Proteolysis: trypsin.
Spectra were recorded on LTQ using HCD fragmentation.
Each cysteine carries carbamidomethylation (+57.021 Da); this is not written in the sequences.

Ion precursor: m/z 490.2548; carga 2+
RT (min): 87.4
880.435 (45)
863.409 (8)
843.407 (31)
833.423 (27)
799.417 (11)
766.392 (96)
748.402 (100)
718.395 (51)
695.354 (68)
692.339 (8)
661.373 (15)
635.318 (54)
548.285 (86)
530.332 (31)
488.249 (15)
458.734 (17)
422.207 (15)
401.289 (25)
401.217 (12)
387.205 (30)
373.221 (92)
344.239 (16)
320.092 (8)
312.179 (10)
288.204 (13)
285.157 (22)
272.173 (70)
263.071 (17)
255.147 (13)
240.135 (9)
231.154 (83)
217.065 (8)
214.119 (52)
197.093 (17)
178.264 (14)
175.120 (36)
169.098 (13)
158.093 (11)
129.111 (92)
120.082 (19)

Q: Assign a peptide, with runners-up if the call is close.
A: VNAFFEPR, probability 0.99

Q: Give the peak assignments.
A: 120.082 (Imm-F); 158.093 (y1-NH3); 175.120 (y1); 197.093 (b2-NH3); 214.119 (b2); 255.147 (y2-NH3); 272.173 (y2); 285.157 (b3); 401.217 (y3); 548.285 (y4); 695.354 (y5); 766.392 (y6); 863.409 (y7-NH3); 880.435 (y7)
Looks chimeric with: M[Oxidation]DGMELLR, 2+, precursor 490.73. Ions: 263.071 (b2); 288.204 (y2); 320.092 (b3); 401.289 (y3); 530.332 (y4); 661.373 (y5); 718.395 (y6); 833.423 (y7)